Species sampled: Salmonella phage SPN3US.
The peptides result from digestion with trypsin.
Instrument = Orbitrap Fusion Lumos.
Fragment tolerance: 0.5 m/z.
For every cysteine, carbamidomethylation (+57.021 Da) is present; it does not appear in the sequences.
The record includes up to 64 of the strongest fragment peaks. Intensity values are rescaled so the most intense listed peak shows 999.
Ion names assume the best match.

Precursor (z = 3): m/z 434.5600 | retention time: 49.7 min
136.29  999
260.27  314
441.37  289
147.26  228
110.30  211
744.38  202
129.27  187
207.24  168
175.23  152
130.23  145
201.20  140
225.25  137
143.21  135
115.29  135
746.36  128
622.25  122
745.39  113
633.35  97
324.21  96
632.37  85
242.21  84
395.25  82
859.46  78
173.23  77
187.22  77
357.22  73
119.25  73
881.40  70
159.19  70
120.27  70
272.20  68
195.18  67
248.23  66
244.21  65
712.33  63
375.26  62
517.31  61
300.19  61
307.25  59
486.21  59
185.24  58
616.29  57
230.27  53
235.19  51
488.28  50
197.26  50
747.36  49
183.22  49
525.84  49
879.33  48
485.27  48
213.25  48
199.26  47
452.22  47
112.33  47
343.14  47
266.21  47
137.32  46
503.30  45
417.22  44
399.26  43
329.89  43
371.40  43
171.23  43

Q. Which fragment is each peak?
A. {"y1 +K": 147.26, "y2 +L": 260.27, "y3 +D": 375.26, "y4 +Q": 503.30, "y5 +L": 616.29, "y7 +GA": 744.38, "y8 +H": 881.40, "y8^2+": 441.37, "b2 +YA": 235.19, "y1-18": 129.27, "y2-18": 242.21, "y3-18": 357.22, "a2": 207.24, "imm(H)": 110.30, "imm(Y)": 136.29, "imm(W)": 159.19, "y7 M+1": 745.39}

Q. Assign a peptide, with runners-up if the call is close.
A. YAWHGALQDLK [confident, 99%]